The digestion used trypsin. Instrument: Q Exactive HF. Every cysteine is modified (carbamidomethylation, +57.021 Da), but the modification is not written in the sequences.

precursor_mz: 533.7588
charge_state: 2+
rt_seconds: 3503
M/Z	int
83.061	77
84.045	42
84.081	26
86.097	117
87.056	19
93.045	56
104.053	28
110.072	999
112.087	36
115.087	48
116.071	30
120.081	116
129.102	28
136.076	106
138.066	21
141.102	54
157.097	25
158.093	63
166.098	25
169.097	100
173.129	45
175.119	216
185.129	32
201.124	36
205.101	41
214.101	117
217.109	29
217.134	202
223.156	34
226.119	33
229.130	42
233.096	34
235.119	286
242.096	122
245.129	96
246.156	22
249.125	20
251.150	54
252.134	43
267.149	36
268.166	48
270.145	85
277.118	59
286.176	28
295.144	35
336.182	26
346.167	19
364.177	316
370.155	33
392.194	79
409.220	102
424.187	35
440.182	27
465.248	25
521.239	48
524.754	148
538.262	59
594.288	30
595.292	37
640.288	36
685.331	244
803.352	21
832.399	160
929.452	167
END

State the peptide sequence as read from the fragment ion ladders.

Neutral mass 1065.503 Da (precursor m/z 533.7588, 2+).

y fragments, read from the C-terminus, starting with one water and one proton (19.018):
y1 175.119: +156.101 = R
y2 246.156: +71.037 = A
y3 409.220: +163.064 = Y
y4 538.262: +129.042 = E
y5 685.331: +147.069 = F
y6 832.399: +147.068 = F
y7 929.452: +97.053 = P
From the end of the y ladder to the whole peptide (MH+): 137.06 = H

Sequence matched: HPFFEYAR (theoretical mass 1065.503 Da).

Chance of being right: 0.99
Matched peaks:
84.045 → imm(E-H2O)
110.072 → imm(H)
112.087 → imm(R-NH3)
120.081 → imm(F)
136.076 → imm(Y)
158.093 → y1-NH3
175.119 → y1
217.109 → b2-H2O
217.134 → internal PF-CO
229.130 → y2-NH3
235.119 → b2
245.129 → internal PF
246.156 → y2
249.125 → internal FE-CO
267.149 → internal FF-CO
277.118 → internal FE
295.144 → internal FF
364.177 → b3-H2O
392.194 → y3-NH3
409.220 → y3
424.187 → internal FFE
440.182 → internal FEY
521.239 → y4-NH3
524.754 → p-H2O^2
538.262 → y4
640.288 → b5-H2O
685.331 → y5
803.352 → b6-H2O
832.399 → y6
929.452 → y7